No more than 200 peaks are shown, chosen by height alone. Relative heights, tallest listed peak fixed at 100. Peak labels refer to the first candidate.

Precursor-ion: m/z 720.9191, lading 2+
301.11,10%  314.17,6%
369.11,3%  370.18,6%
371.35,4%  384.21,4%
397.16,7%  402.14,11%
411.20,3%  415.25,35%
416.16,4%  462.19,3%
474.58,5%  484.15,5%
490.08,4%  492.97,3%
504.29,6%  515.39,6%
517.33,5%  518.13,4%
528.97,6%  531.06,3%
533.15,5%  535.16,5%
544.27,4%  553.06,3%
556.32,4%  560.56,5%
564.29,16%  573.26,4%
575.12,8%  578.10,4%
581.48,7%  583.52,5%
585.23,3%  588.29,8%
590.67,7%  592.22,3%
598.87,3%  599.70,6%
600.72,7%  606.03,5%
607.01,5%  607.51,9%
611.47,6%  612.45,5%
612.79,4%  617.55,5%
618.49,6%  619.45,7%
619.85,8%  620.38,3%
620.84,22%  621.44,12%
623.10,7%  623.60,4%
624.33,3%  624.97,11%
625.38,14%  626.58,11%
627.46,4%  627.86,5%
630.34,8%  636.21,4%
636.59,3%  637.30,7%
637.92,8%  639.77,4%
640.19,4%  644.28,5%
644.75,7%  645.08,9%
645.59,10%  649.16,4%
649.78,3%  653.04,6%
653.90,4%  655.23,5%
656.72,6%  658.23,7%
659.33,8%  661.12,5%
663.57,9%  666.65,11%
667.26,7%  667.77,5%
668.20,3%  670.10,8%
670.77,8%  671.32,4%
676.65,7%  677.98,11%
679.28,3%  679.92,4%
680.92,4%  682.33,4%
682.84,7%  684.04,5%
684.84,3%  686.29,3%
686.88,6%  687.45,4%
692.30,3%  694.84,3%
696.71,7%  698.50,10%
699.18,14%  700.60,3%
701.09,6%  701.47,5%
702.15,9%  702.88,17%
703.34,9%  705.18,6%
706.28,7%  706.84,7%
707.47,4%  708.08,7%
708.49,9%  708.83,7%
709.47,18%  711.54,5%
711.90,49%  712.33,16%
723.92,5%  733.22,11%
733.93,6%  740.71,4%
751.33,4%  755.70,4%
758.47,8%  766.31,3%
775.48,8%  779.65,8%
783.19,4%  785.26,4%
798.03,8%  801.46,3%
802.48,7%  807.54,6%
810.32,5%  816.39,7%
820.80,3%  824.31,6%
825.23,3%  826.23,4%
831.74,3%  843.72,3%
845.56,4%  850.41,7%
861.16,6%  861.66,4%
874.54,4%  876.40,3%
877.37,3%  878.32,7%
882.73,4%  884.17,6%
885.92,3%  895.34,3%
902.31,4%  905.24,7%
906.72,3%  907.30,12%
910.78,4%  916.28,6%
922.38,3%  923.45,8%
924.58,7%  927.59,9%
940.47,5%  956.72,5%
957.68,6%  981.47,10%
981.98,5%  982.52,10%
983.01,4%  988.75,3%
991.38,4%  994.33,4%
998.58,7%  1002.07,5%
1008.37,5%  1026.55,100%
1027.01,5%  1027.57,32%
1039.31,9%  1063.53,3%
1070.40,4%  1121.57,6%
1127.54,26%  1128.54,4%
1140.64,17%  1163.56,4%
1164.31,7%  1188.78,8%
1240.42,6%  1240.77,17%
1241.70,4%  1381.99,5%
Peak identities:
mz,ion
301.11,y3
402.14,y4
517.33,y5
630.34,y6
816.39,y8
1026.55,y10
1127.54,y11
564.29,y11(2+)
1240.77,y12
620.84,y12(2+)
314.17,b3
415.25,b4
625.38,b6
1140.64,b11
607.51,b6-18
711.90,parent-18(2+)
416.16,b4 isotope
1128.54,y11 isotope
1241.70,y12 isotope
Rank 1: SILTPLVSLDTPGK, 99%
Modifications: none
Chemical formula: C65H113N15O21
Calculated monoisotopic mass: 1439.8235 Da
Bond coverage: 8 of 13
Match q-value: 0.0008
From protein: Glyoxalase domain-containing protein 4 (Glod4, Q9CPV4)
Measured neutral mass: 1439.824 Da

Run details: The sample material stems from Mus musculus. Experimental condition: material: retina. Digestion protease: trypsin. Spectra from Orbitrap Eclipse, fragmentation method CID. Expect fragment mass errors of up to 0.5 m/z.